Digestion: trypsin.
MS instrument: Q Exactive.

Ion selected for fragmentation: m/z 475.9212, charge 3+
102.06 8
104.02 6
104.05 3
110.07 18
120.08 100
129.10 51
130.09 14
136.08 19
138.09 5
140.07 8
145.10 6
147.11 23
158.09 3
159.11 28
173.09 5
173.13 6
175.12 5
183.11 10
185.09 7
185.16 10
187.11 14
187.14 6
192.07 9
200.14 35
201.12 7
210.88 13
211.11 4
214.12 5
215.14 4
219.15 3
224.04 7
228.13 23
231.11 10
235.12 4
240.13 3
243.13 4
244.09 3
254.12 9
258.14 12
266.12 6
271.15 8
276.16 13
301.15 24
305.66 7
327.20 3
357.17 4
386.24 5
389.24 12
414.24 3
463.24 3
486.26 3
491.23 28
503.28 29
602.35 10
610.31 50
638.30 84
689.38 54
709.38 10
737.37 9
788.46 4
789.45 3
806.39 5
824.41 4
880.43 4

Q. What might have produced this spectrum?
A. NRYGFVSVNLEK
Match probability: 0.99

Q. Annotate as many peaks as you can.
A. 120.08 imm F | 638.30 b5 | 689.38 y6 | 129.10 y1-H2O | 610.31 a5 | 200.14 int(NL-CO) | 503.28 y4 | 159.11 int(VS-CO) | 491.23 b4 | 301.15 int(SVN) | 147.11 y1 | 228.13 int(NL) | 136.08 imm Y | 130.09 y1-NH3 | 187.11 int(VS) | 276.16 y2 | 389.24 y3 | 258.14 y2-H2O | 709.38 a6 | 602.35 y5 | 254.12 b2-NH3 | 737.37 b6 | 102.06 imm E | 271.15 b2 | 214.12 int(VN) | 806.39 b7-H2O | 824.41 b7 | 215.14 int(LE-CO) | 788.46 y7 | 243.13 int(LE) | 357.17 int(NLE) | 463.24 a4 | 486.26 y4-NH3 | 327.20 int(VNL) | 414.24 int(SVNL)

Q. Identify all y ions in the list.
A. y1, y2, y3, y4, y5, y6 and y7.

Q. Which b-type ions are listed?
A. b2, b4, b5, b6 and b7.